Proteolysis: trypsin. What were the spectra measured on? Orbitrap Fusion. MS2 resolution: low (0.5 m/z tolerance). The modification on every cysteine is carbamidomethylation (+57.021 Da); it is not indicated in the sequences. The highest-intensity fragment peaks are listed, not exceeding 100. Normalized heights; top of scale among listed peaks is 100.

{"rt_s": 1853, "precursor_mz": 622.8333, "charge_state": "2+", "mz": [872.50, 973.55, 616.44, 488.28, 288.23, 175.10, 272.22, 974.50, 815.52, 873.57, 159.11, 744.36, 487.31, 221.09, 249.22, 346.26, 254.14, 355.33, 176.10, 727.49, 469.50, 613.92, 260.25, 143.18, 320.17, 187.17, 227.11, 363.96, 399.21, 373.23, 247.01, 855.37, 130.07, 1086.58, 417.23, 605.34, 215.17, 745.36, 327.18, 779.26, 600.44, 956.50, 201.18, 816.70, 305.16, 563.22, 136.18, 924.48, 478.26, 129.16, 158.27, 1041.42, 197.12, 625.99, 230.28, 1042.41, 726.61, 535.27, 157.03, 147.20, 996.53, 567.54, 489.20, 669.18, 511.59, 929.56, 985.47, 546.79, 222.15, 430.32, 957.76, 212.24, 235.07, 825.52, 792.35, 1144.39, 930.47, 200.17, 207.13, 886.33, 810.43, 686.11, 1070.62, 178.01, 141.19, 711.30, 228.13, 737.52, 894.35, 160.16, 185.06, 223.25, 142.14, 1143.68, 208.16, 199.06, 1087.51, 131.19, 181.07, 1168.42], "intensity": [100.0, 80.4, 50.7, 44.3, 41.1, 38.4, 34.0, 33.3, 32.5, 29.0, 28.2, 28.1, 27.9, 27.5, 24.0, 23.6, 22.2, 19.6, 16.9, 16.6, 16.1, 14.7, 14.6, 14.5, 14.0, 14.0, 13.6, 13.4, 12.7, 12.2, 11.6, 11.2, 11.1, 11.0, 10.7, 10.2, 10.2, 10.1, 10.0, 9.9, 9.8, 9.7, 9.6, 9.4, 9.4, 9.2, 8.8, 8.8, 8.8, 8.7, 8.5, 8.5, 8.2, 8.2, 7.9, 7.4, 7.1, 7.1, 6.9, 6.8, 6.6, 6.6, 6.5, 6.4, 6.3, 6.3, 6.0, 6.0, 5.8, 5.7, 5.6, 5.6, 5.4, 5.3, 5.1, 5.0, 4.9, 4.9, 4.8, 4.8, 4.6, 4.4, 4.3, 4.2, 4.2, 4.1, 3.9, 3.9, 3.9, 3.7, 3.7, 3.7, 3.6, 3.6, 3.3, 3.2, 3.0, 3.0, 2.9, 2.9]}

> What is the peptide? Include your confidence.
#1 TGLTGAQQAEIR	0.99

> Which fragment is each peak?
872.50 (y8); 973.55 (y9); 616.44 (y5); 488.28 (y4); 288.23 (y2); 175.10 (y1); 272.22 (b3); 974.50 (y9 iso1); 815.52 (y7); 873.57 (y8 iso1); 159.11 (b2); 744.36 (y6); 487.31 (y9++); 254.14 (b3-H2O); 355.33 (b4-H2O); 613.92 (p-H2O++); 399.21 (y3-H2O or y7-H2O++); 373.23 (b4); 1086.58 (y10); 417.23 (y3); 745.36 (y6 iso1); 956.50 (y9-NH3); 816.70 (y7 iso1); 489.20 (y4 iso1); 430.32 (b5); 810.43 (b9-H2O); 1070.62 (b11); 141.19 (b2-H2O); 1143.68 (y11); 1087.51 (y10 iso1)

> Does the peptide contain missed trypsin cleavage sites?
No, none.

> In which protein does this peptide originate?
Mycothiol acetyltransferase (mshD, A4ZHT6), residues 8 to 19.